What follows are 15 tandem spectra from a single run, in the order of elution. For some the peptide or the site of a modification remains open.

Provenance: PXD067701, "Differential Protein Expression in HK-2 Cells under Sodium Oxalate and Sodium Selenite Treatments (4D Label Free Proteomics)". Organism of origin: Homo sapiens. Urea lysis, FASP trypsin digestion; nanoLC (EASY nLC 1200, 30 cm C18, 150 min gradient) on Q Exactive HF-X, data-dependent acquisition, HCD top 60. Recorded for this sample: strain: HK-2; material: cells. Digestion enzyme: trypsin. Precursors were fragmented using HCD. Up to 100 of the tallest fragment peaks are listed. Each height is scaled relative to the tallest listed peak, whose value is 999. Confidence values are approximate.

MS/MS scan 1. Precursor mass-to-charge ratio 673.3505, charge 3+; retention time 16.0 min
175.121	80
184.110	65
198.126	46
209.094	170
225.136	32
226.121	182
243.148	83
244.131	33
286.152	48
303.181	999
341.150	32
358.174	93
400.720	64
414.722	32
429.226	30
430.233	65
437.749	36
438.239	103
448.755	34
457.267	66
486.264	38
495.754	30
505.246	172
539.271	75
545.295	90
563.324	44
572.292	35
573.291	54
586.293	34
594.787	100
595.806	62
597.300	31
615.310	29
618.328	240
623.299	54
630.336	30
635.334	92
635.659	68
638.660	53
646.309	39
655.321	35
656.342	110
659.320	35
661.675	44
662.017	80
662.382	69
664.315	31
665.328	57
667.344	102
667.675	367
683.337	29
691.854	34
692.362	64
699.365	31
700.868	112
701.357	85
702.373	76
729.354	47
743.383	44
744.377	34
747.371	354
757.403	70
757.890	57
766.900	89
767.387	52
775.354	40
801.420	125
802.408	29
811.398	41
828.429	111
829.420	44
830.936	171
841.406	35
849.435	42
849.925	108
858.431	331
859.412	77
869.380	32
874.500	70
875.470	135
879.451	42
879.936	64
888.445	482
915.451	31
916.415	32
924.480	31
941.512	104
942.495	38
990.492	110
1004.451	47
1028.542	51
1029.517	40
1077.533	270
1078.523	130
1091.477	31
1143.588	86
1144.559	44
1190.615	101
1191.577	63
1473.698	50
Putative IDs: no peptide assigned
Measured neutral mass: 2017.030 Da

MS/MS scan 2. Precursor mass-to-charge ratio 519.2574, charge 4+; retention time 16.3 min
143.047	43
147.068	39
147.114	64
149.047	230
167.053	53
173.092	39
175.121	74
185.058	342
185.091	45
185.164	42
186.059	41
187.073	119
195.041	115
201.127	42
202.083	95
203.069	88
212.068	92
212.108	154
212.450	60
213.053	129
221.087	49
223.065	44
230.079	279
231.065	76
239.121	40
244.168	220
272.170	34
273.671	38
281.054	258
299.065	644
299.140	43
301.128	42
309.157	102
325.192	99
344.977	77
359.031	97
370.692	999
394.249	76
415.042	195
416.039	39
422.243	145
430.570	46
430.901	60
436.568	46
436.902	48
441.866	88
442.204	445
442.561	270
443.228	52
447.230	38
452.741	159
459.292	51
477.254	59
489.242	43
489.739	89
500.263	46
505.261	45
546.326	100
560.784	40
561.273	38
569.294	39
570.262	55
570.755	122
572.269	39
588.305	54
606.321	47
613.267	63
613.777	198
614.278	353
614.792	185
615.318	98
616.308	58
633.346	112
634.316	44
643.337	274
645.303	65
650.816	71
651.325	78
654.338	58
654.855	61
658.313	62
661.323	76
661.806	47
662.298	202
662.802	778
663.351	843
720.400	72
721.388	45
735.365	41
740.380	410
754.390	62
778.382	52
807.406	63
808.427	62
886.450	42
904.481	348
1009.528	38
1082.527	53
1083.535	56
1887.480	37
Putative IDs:
  YPAQQGEYQTHQPVYHK | 0.40
Measured neutral mass: 2073.000 Da
Marked peaks: y1+ (147.114), b4-H2O+ (442.204), y3+ (447.230), y8++ (505.261), y9-NH3++ (560.784), y9++ (569.294), b5-H2O+ (570.262), b6+ (645.303), y10++ (650.816), y6-NH3+ (754.390), y8+ (1009.528)

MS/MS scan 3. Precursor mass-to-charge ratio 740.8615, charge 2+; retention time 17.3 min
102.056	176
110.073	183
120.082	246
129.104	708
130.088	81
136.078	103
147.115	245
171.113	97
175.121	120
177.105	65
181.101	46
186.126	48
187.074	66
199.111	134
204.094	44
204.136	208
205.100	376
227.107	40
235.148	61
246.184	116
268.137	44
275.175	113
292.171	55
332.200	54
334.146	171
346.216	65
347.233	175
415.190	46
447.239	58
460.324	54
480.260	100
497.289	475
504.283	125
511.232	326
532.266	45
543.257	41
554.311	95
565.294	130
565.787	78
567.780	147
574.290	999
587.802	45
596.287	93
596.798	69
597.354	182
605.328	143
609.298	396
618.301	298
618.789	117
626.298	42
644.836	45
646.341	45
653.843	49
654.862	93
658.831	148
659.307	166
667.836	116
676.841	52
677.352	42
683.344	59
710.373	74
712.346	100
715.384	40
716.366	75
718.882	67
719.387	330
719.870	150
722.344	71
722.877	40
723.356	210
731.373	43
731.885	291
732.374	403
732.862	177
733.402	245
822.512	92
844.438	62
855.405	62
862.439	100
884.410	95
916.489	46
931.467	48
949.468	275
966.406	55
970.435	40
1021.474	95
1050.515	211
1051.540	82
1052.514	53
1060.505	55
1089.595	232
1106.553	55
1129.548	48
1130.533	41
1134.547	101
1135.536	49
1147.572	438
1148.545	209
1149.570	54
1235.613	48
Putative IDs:
  FGEPTSEQTGTAAGK | 0.99
Modifications: none
Intensity explained: 39%
Bonds covered: 12 of 14
Organism: Homo sapiens
Measured neutral mass: 1479.708 Da
Marked peaks: E immonium (102.056), F immonium (120.082), y1-H2O+ (129.104), y1-NH3+ (130.088), y1+ (147.115), a2+ (177.105), y2-H2O+ (186.126), y2+ (204.136), b2+ (205.100), y3+ (275.175), b3+ (334.146), y4+ (346.216), internal-EPTS (415.190), y6+ (504.283), y12++ (574.290), y7+ (605.328), y8-H2O+ (715.384), y8-NH3+ (716.366), y8+ (733.402), y9-H2O+ (844.438), y9+ (862.439), y10-H2O+ (931.467), y10+ (949.468), y11+ (1050.515), y12-H2O+ (1129.548), y12-NH3+ (1130.533), y12+ (1147.572)

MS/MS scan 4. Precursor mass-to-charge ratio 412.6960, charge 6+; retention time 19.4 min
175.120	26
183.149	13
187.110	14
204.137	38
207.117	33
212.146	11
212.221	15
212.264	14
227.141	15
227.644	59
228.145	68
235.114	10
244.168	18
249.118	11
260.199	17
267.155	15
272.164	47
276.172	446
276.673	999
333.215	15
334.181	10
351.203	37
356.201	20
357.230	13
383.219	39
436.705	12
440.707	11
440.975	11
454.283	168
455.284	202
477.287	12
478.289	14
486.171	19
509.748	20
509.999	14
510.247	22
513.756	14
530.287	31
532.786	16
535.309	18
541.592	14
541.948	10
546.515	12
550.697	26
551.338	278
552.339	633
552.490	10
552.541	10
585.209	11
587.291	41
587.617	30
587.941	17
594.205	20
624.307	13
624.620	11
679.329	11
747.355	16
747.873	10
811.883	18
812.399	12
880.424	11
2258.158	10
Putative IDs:
  SGGSFFEHEGRPLC[+57.0215]ENHFHAR | 0.90
Modifications: carbamidomethylation on C14
Intensity explained: 7%
Bonds covered: 8 of 20
Organism: Homo sapiens
Measured neutral mass: 2470.132 Da
Marked peaks: y1+ (175.120), y2-H2O+ (228.145), y5++ (334.181), y3+ (383.219), y4+ (530.287), y13+++ (541.592), y14+++ (587.291), y16+++ (679.329), y12++ (747.355), y13++ (811.883), y14++ (880.424)

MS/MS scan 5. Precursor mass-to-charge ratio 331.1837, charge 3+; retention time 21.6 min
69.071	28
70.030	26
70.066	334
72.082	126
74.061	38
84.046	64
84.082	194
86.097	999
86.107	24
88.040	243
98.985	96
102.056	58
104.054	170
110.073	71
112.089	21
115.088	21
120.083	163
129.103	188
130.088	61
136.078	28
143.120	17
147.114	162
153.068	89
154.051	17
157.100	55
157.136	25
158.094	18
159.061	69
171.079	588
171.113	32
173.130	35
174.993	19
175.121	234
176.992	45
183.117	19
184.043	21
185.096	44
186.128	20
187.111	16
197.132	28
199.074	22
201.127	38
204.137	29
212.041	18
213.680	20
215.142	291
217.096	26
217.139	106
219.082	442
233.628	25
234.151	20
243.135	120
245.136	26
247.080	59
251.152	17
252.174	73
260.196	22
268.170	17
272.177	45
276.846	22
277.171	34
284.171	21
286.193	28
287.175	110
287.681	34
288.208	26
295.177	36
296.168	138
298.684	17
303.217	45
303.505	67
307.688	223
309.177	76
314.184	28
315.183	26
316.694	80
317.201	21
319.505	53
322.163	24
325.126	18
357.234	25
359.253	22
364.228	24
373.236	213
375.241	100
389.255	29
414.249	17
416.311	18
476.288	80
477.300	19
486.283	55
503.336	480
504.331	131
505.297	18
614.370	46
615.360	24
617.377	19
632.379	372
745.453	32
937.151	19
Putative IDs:
  DMLESIRK | 0.99
Modifications: none
Intensity explained: 56%
Bonds covered: 5 of 7
Measured neutral mass: 990.529 Da
Marked peaks: y1++ (74.061), E-H2O immonium (84.046), K-NH3 immonium (84.082), L/I immonium (86.097), a1+ (88.040), E immonium (102.056), M immonium (104.054), R-NH3 immonium (112.089), y1-H2O+ (129.103), y1-NH3+ (130.088), y1+ (147.114), internal-SI-CO (173.130), internal-SI-H2O (183.117), internal-SI (201.127), internal-LE-CO (215.142), internal-ML-CO (217.139), a2+ (219.082), internal-LE (243.135), internal-ML (245.136), b2+ (247.080), y4++ (252.174), y2-NH3+ (286.193), y2+ (303.217), y5-H2O++ (307.688), y5++ (316.694), y6-H2O++ (364.228), y6++ (373.236), y4+ (503.336), y5-H2O+ (614.370), y5+ (632.379)

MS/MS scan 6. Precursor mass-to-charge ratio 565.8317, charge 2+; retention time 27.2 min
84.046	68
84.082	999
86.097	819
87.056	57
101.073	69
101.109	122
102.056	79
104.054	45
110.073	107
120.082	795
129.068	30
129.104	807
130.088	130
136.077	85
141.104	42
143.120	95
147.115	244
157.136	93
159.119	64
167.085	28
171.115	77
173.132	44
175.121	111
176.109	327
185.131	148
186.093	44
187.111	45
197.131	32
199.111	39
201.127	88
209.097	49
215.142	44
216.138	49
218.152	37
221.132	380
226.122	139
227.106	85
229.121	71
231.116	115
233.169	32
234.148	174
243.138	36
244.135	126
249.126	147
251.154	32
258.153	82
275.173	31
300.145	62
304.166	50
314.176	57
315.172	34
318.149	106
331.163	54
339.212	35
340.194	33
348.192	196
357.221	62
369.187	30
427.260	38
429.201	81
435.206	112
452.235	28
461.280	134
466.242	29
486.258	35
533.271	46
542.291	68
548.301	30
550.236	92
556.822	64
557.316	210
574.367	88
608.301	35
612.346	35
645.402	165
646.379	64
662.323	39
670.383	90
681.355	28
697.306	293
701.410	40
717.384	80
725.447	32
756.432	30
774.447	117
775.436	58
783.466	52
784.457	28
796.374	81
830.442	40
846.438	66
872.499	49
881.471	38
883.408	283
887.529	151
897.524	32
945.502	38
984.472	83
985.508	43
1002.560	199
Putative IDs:
  KDLEALLNSK | 0.99
Modifications: none
Intensity explained: 51%
Bonds covered: 9 of 9
Organism: Homo sapiens
Measured neutral mass: 1129.649 Da
Marked peaks: E-H2O immonium (84.046), K-NH3 immonium (84.082), L/I immonium (86.097), N immonium (87.056), a1+ (101.109), E immonium (102.056), y1-H2O+ (129.104), y1-NH3+ (130.088), y1+ (147.115), a2+ (216.138), b2-H2O+ (226.122), b2-NH3+ (227.106), y2+ (234.148), b2+ (244.135), internal-LEA (314.176), internal-LNS (315.172), y3-NH3+ (331.163), b3-H2O+ (339.212), b3-NH3+ (340.194), y3+ (348.192), b3+ (357.221), internal-LEAL (427.260), internal-DLEA (429.201), y4+ (461.280), b4+ (486.258), precursor-H2O++ (556.822), precursor-NH3++ (557.316), y5+ (574.367), y6+ (645.402), b6+ (670.383), y7-H2O+ (756.432), y7+ (774.447), b7+ (783.466), y8+ (887.529), b8+ (897.524), y9+ (1002.560)

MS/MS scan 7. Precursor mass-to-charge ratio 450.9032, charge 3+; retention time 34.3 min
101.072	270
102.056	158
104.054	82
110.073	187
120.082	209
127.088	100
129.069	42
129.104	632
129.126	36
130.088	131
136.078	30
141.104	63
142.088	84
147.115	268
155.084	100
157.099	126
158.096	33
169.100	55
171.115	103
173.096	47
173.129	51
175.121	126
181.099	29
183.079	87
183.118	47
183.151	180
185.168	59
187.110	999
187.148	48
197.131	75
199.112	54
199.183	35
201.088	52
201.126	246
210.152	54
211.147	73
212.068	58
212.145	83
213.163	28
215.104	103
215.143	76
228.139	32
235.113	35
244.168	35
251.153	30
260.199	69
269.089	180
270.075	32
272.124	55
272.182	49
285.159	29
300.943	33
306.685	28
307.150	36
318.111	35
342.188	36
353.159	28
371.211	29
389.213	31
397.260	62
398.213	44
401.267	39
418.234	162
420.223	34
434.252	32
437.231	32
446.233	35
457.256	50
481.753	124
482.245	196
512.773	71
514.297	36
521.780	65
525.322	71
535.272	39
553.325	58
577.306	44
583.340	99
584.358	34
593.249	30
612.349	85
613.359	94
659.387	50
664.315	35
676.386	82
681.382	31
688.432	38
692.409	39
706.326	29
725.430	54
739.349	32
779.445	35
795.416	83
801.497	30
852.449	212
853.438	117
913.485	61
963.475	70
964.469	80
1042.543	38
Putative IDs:
  DVGVQGPDWHLK | 0.99
Modifications: none
Intensity explained: 43%
Bonds covered: 8 of 11
Organism: Homo sapiens
Measured neutral mass: 1349.688 Da
Marked peaks: Q immonium (101.072), H immonium (110.073), y1-H2O+ (129.104), y1-NH3+ (130.088), y1+ (147.115), a2+ (187.110), b2+ (215.104), y2+ (260.199), b3+ (272.124), internal-GVQ (285.159), y6-H2O++ (389.213), y3+ (397.260), y6++ (398.213), internal-WHL (437.231), y8-H2O++ (481.753), y8-NH3++ (482.245), y4+ (583.340), y6+ (795.416), y7+ (852.449), y8-NH3+ (963.475), y8-NH3+ isotope (964.469)

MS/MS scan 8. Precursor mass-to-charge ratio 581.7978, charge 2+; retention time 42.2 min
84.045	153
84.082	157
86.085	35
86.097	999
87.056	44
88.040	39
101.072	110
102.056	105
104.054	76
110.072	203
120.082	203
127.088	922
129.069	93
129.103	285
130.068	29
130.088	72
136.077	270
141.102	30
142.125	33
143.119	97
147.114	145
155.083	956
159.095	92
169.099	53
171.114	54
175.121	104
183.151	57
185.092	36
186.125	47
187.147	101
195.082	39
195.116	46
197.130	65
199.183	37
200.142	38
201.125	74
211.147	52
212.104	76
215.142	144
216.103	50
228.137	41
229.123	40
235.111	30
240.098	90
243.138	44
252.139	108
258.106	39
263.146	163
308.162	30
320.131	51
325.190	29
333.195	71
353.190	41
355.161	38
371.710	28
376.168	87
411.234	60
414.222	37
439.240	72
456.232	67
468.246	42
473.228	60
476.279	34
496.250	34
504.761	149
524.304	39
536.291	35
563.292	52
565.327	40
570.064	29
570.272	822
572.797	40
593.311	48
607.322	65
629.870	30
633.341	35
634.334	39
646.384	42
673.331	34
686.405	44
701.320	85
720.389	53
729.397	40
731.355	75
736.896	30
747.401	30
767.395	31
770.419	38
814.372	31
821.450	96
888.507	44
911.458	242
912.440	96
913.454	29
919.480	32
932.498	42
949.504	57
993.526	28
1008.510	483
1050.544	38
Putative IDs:
  GPPPLMPPHGY | 0.95
Modifications: none
Intensity explained: 54%
Bonds covered: 6 of 10
Organism: Homo sapiens
Measured neutral mass: 1161.581 Da
Marked peaks: L/I immonium (86.097), M immonium (104.054), H immonium (110.072), a2+ (127.088), Y immonium (136.077), b2+ (155.083), internal-PL-CO (183.151), internal-PP (195.116), internal-PL (211.147), b3+ (252.139), y3+ (376.168), y8++ (456.232), y4+ (473.228), y9++ (504.761), a6+ (565.327), y5+ (570.272), precursor-H2O++ (572.797), b6+ (593.311), y6+ (701.320), y8+ (911.458), y9+ (1008.510)

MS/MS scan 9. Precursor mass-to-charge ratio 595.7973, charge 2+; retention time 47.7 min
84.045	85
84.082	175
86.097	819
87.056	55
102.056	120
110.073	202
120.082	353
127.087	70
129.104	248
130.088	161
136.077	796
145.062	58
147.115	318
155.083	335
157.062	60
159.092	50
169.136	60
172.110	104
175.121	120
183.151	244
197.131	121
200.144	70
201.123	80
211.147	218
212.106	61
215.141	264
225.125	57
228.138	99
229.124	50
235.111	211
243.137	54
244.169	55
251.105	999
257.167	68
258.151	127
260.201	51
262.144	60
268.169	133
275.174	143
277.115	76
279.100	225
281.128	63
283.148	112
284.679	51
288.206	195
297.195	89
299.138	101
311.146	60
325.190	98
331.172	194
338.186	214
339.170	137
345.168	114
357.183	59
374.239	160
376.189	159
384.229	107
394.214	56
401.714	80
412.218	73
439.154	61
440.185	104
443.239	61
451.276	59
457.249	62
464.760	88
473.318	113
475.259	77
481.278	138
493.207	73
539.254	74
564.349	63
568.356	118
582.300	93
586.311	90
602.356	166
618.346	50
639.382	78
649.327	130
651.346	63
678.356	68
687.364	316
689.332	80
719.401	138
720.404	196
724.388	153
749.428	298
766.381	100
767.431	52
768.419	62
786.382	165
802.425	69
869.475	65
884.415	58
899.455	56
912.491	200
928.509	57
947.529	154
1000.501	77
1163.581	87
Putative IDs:
  DYYFEVVQK | 0.99
Modifications: none
Intensity explained: 36%
Bonds covered: 7 of 8
Organism: Homo sapiens
Measured neutral mass: 1189.580 Da
Marked peaks: E-H2O immonium (84.045), K-NH3 immonium (84.082), E immonium (102.056), F immonium (120.082), y1-H2O+ (129.104), y1-NH3+ (130.088), Y immonium (136.077), y1+ (147.115), a2+ (251.105), y2-NH3+ (258.151), y2+ (275.174), b2+ (279.100), y3+ (374.239), internal-FEV (376.189), internal-YFE (440.185), y4+ (473.318), internal-FEVV (475.259), internal-YFEV (539.254), y5+ (602.356), y6+ (749.428), y7+ (912.491)

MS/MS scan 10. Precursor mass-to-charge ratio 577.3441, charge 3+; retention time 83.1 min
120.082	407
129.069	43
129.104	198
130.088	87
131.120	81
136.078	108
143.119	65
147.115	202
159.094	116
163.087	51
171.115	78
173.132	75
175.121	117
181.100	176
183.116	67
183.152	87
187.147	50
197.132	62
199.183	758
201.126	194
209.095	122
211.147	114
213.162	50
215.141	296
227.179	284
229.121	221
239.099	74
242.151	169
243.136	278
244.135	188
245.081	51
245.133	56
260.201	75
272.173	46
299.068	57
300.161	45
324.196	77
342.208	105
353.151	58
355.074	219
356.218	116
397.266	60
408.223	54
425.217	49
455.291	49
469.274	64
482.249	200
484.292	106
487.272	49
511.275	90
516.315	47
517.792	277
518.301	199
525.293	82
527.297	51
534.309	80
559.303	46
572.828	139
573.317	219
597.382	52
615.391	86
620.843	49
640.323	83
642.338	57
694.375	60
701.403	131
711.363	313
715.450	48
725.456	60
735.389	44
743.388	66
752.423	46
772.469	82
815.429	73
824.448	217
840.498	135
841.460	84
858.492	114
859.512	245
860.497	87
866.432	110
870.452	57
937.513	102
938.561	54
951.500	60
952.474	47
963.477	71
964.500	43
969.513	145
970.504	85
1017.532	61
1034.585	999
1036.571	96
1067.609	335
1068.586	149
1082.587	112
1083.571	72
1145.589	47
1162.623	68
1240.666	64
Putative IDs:
  LIEVLQPLIAEHQAR | 0.99
Modifications: none
Intensity explained: 34%
Bonds covered: 11 of 14
Organism: Homo sapiens
Measured neutral mass: 1729.010 Da
Marked peaks: y1+ (175.121), a2+ (199.183), b2+ (227.179), internal-IEV-H2O (324.196), internal-IEV (342.208), b3+ (356.218), b4+ (455.291), y8++ (469.274), y4+ (511.275), y9++ (517.792), y10-H2O++ (572.828), y10-NH3++ (573.317), y5+ (640.323), y6+ (711.363), y13++ (752.423), y7+ (824.448), y8+ (937.513), y9-NH3+ (1017.532), y9+ (1034.585), y10-NH3+ (1145.589), y10+ (1162.623)

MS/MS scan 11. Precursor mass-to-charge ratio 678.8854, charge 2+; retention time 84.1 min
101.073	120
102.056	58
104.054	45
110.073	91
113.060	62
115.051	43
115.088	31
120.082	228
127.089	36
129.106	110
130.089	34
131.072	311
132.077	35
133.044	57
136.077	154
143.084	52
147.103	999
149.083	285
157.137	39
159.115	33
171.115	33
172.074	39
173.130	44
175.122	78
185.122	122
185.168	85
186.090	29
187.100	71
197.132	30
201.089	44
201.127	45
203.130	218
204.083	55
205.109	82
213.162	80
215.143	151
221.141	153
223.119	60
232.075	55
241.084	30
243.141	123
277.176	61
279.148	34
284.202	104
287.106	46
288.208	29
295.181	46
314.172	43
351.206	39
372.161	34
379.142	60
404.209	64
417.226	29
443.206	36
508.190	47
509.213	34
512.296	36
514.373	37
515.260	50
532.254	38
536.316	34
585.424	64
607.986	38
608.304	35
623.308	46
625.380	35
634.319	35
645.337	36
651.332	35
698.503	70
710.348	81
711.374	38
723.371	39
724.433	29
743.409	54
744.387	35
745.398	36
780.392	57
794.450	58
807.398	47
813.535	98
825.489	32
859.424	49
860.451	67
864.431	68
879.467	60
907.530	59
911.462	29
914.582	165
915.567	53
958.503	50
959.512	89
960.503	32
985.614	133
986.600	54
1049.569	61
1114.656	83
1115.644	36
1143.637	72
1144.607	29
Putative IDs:
  GGQEATDIALLLR | 0.90
Modifications: none
Intensity explained: 13%
Bonds covered: 10 of 12
Organism: Homo sapiens
Measured neutral mass: 1355.756 Da
Marked peaks: Q immonium (101.073), E immonium (102.056), b2+ (115.051), y1+ (175.122), y2+ (288.208), b4+ (372.161), y4+ (514.373), y5+ (585.424), y6+ (698.503), y7+ (813.535), y8+ (914.582), y9+ (985.614), y10+ (1114.656)

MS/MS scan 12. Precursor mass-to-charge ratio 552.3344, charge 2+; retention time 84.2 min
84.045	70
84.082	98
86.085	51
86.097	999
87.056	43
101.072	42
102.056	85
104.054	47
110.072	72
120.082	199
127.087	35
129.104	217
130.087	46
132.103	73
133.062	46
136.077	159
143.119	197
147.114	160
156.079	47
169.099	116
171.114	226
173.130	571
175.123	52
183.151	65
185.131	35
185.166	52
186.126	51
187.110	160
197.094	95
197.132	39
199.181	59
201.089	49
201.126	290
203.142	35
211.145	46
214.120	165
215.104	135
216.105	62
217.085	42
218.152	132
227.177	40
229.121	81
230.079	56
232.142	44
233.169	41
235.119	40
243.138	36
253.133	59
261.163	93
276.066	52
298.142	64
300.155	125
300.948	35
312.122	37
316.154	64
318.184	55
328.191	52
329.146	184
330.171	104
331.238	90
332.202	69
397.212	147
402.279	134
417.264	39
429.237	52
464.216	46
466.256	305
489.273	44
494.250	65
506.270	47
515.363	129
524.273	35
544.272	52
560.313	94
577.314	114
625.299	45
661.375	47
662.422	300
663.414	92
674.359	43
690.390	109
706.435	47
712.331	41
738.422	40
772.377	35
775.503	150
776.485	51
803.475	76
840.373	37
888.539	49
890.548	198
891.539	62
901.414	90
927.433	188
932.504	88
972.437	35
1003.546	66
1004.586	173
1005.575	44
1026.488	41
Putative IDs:
  VNDLFLAIAK | 0.99
Modifications: none
Intensity explained: 40%
Bonds covered: 9 of 9
Organism: Homo sapiens
Measured neutral mass: 1102.654 Da
Marked peaks: K-NH3 immonium (84.082), L/I immonium (86.097), N immonium (87.056), F immonium (120.082), y1-H2O+ (129.104), y1-NH3+ (130.087), y1+ (147.114), a2+ (186.126), b2-NH3+ (197.094), y2-NH3+ (201.126), b2+ (214.120), y2+ (218.152), b3-NH3+ (312.122), b3+ (329.146), y3+ (331.238), internal-FLA (332.202), y4+ (402.279), internal-DLFL (489.273), y5+ (515.363), y6+ (662.422), y7+ (775.503), y8+ (890.548), y9+ (1004.586)

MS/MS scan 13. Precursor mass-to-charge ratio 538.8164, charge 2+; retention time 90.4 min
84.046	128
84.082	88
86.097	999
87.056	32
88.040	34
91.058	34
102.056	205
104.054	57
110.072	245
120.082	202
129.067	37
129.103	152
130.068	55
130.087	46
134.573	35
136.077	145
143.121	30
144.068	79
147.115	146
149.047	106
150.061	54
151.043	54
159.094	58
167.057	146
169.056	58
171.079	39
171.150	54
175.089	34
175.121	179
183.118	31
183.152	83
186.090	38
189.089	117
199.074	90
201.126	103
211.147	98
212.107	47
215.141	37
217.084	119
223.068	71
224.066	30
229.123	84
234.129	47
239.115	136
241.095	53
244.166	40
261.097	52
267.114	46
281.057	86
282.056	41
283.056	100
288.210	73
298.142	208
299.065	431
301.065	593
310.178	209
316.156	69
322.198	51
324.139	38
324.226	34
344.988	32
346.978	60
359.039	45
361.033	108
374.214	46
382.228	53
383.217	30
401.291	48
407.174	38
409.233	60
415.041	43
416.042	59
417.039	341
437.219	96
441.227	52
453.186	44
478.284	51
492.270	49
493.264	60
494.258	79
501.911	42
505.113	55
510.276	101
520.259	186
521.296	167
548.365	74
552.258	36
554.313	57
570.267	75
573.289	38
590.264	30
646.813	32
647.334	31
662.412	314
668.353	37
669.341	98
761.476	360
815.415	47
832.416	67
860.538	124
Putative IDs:
  DTVVNFLIR | 0.95
Modifications: none
Intensity explained: 30%
Bonds covered: 7 of 8
Organism: Homo sapiens
Measured neutral mass: 1075.618 Da
Marked peaks: L/I immonium (86.097), N immonium (87.056), a1+ (88.040), F immonium (120.082), y1+ (175.121), a2+ (189.089), b2-H2O+ (199.074), b2+ (217.084), y2+ (288.210), b3-H2O+ (298.142), b3+ (316.156), y3+ (401.291), y4+ (548.365), y5+ (662.412), y6+ (761.476), y7+ (860.538)

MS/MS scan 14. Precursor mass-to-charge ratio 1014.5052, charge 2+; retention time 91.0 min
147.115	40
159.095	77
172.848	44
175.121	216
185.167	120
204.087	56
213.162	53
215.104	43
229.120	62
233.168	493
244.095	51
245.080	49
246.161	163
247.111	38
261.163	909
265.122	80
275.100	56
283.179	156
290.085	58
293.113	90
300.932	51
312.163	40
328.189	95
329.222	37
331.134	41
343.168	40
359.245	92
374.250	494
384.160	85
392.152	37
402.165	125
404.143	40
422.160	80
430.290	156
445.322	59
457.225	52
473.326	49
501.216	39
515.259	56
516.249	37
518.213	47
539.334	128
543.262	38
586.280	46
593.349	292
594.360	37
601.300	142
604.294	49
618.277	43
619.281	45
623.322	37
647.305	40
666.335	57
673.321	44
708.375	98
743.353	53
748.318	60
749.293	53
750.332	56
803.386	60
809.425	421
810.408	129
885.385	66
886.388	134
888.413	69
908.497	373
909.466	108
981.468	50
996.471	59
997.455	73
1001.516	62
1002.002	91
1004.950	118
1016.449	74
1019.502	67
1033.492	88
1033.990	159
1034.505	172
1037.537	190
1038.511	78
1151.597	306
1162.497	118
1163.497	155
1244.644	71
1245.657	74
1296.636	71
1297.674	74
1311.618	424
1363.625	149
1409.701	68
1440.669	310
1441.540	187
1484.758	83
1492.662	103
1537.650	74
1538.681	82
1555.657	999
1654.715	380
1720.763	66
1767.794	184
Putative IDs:
  FILVDEC[+57.0215]NEVTDYAIAR | 0.99
Modifications: carbamidomethylation on C7
Intensity explained: 43%
Bonds covered: 13 of 16
Organism: Homo sapiens
Measured neutral mass: 2026.996 Da
Marked peaks: y1+ (175.121), internal-LV-CO (185.167), internal-LV (213.162), internal-VD (215.104), internal-EV (229.120), a2+ (233.168), internal-NE (244.095), internal-DE (245.080), y2+ (246.161), b2+ (261.163), internal-EC[+57.0215] (290.085), internal-LVD (328.189), y3+ (359.245), b3+ (374.250), y5+ (593.349), y11-H2O++ (647.305), y6+ (708.375), y7+ (809.425), y8+ (908.497), y9+ (1037.537), y10+ (1151.597), y11+ (1311.618), y12+ (1440.669), y13-NH3+ (1538.681)

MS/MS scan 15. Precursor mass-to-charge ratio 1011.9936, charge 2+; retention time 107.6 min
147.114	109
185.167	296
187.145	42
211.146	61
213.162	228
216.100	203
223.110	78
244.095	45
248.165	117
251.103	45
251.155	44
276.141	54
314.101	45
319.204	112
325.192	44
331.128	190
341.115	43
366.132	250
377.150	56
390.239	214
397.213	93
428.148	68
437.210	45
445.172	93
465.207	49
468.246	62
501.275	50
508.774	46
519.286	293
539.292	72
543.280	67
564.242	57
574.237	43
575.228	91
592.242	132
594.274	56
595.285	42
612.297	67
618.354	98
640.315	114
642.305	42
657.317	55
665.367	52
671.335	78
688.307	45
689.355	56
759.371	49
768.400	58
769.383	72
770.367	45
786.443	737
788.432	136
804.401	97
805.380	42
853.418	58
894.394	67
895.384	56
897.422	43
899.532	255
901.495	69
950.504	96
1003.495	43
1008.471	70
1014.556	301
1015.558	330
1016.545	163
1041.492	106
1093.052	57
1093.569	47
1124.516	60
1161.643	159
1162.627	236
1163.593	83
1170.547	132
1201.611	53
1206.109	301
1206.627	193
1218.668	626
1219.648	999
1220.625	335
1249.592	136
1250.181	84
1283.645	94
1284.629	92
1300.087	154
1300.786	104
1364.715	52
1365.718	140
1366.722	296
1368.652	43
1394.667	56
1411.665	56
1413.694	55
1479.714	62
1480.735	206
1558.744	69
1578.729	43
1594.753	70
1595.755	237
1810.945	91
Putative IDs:
  SYDVFQLEFNDGAYNIK | 0.90
Modifications: none
Intensity explained: 10%
Bonds covered: 9 of 16
Organism: Homo sapiens
Measured neutral mass: 2021.973 Da
Marked peaks: y1+ (147.114), a2+ (223.110), b2+ (251.103), b3+ (366.132), b4+ (465.207), y11++ (642.305), y6+ (665.367), b7+ (853.418), y9+ (1041.492), y10+ (1170.547), y11+ (1283.645), y12-NH3+ (1394.667), y12+ (1411.665), y13+ (1558.744)